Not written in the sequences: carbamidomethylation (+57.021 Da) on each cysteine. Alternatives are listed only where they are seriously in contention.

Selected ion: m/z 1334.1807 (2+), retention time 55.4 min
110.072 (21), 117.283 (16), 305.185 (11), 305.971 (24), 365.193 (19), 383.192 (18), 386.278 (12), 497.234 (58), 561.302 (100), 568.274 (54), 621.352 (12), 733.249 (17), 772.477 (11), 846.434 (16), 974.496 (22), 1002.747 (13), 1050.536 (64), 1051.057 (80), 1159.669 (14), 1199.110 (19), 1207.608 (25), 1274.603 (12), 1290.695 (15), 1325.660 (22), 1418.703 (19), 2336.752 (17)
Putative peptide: (+26.02)-LDQGGAPLAGTNKETTIQGLDGLSER
How sure: toss-up
Could also be: none in contention
Identified fragments: 561.30: y5, 846.43: y8, 974.50: y9, 1418.70: y13, 1050.54: y20^2+, 383.19: b3, 497.23: b5, 568.27: b6, 1325.66: p-17^2+

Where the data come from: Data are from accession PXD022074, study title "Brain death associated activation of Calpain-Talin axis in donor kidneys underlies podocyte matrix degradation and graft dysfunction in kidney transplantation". Organism of origin: Homo sapiens. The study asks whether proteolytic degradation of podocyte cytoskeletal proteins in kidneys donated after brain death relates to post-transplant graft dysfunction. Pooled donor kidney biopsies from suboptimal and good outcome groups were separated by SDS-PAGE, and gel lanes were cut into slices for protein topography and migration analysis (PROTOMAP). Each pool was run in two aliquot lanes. Sample conditions: run type: fraction series; material: kidney cortex biopsy, pooled; fraction: gel slice 16. Enzyme used for proteolysis: trypsin. Measurements were performed with Q Exactive HF as the instrument.